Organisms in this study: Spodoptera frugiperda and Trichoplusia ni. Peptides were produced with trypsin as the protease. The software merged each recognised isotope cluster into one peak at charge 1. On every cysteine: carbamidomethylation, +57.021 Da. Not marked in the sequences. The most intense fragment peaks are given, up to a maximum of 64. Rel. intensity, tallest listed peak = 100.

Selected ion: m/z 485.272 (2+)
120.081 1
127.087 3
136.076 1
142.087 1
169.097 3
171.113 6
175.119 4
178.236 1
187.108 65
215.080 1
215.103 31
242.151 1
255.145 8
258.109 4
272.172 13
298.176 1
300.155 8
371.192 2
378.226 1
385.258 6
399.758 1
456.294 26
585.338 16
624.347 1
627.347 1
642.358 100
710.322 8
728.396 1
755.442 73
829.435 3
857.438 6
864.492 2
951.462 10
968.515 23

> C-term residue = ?
Arginine, symbol R.

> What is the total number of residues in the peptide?
Residues: 9.

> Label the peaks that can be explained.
[(175.119, "y1"), (272.172, "y2"), (385.258, "y3"), (456.294, "y4"), (585.338, "y5"), (642.358, "y6"), (755.442, "y7"), (378.226, "y7²⁺"), (215.103, "b2"), (255.145, "y2-NH3"), (624.347, "y6-H2O"), (187.108, "a2"), (171.113, "internal-LG"), (258.109, "internal-GEA"), (300.155, "internal-LGE"), (371.192, "internal-LGEA")]

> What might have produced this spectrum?
DVLGEALPR (secure)

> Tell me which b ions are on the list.
b2.

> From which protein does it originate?
Dihydropyrimidine dehydrogenase [NADP(+)] (LOC118264031, A0A9R0EA36, Spodoptera frugiperda), residues 924 to 932 (not unique: other genes encoding it, 2).